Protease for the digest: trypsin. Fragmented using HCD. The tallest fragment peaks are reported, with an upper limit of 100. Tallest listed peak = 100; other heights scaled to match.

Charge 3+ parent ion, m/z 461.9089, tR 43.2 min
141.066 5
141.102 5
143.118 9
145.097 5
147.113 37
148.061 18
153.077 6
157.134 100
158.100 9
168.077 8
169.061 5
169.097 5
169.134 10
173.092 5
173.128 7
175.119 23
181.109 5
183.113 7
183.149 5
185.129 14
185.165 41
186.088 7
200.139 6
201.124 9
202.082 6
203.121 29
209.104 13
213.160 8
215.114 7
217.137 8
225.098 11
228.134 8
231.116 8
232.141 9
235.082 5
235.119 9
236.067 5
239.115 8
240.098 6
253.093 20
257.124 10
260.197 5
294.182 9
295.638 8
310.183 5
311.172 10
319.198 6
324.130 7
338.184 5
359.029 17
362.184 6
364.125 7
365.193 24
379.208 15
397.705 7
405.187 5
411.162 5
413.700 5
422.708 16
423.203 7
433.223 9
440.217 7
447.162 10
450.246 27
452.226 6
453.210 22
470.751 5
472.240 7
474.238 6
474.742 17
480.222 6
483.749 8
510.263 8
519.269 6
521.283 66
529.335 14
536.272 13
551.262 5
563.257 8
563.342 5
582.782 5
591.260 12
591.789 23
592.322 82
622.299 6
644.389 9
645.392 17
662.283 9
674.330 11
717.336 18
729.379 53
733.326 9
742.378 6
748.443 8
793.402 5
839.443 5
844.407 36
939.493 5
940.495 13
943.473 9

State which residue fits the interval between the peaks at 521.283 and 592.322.
The gap equals 71.039 and corresponds to alanine (A), which has a residue mass of 71.037.

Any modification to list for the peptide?
Nope.

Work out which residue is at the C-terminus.
Residue: arginine (R).

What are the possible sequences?
AIQGAVDHAAAFGR [99%]

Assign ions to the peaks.
175.12 → y1
232.14 → y2
379.21 → y3
450.25 → y4
521.28 → y5
592.32 → y6
729.38 → y7
365.19 → y7 2+
844.41 → y8
422.71 → y8 2+
943.47 → y9
472.24 → y9 2+
536.27 → y11 2+
185.13 → b2
215.11 → y2-NH3
362.18 → y3-NH3
433.22 → y4-NH3
413.70 → y8-H2O 2+
591.79 → y12-NH3 2+
157.13 → a2
181.11 → HA-CO internal
186.09 → QG internal
209.10 → HA internal
225.10 → DH-CO internal
228.13 → GAV internal
253.09 → DH internal
257.12 → QGA internal
324.13 → DHA internal

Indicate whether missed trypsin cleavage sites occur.
None were missed.

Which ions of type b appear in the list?
b2.

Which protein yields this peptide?
Glyoxalase domain-containing protein 4 (GLOD4, K9KCF1), residues 188 to 201.